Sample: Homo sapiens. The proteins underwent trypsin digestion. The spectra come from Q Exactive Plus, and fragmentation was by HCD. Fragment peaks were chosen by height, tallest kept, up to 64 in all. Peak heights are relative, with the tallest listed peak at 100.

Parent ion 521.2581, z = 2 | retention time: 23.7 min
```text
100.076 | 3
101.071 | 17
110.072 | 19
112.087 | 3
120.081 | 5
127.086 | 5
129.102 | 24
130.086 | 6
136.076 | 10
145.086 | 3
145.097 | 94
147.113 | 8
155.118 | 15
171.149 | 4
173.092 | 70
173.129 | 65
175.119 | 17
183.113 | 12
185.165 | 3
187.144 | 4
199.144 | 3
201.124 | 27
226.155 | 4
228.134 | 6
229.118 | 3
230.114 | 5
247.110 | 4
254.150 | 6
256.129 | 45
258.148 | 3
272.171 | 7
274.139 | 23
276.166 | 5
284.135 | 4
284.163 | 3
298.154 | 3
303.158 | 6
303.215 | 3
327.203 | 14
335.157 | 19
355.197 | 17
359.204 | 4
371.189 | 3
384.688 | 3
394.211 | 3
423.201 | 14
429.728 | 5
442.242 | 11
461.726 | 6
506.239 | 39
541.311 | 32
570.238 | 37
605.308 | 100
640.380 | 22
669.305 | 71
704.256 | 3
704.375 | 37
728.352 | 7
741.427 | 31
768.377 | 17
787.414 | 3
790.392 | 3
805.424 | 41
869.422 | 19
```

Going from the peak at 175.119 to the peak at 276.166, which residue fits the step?
The spacing of 101.047 matches threonine (T), whose residue mass is 101.048.

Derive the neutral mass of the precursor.
Computed: 1040.502 Da. Method: (m/z − 1.00728) × 2.

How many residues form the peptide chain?
9 residues in total.

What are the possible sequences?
{"TATVVM[Oxidation]M[Oxidation]TR": 0.99}

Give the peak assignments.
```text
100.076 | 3 n/a
101.071 | 17 n/a
110.072 | 19 n/a
112.087 | 3 immonium R-NH3
120.081 | 5 n/a
127.086 | 5 n/a
129.102 | 24 n/a
130.086 | 6 n/a
136.076 | 10 n/a
145.086 | 3 n/a
145.097 | 94 a2
147.113 | 8 n/a
155.118 | 15 n/a
171.149 | 4 internal VV-CO
173.092 | 70 b2
173.129 | 65 internal TV-CO
175.119 | 17 y1
183.113 | 12 internal TV-H2O
185.165 | 3 n/a
187.144 | 4 n/a
199.144 | 3 internal VV
201.124 | 27 internal TV
226.155 | 4 n/a
228.134 | 6 n/a
229.118 | 3 n/a
230.114 | 5 n/a
247.110 | 4 internal VM[Oxidation]
254.150 | 6 n/a
256.129 | 45 b3-H2O
258.148 | 3 n/a
272.171 | 7 n/a
274.139 | 23 b3
276.166 | 5 y2
284.135 | 4 n/a
284.163 | 3 n/a
298.154 | 3 n/a
303.158 | 6 y5-CH4SO++
303.215 | 3 n/a
327.203 | 14 n/a
335.157 | 19 y5++
355.197 | 17 b4-H2O
359.204 | 4 y3-CH4SO
371.189 | 3 n/a
384.688 | 3 y6++
394.211 | 3 n/a
423.201 | 14 y3
429.728 | 5 n/a
442.242 | 11 n/a
461.726 | 6 y8-H2O++
506.239 | 39 y4-CH4SO
541.311 | 32 n/a
570.238 | 37 y4
605.308 | 100 y5-CH4SO
640.380 | 22 n/a
669.305 | 71 y5
704.256 | 3 n/a
704.375 | 37 y6-CH4SO
728.352 | 7 n/a
741.427 | 31 n/a
768.377 | 17 y6
787.414 | 3 n/a
790.392 | 3 n/a
805.424 | 41 y7-CH4SO
869.422 | 19 y7
```

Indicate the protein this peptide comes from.
Receptor-type tyrosine-protein phosphatase F (PTPRF, P10586), residues 1443 to 1451.

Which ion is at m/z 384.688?
The ion at m/z 384.688 is y6++, corresponding to the last 6 residues (VVMMTR), charge 2+.

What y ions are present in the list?
y1, y2, y3, y4, y5, y6 and y7.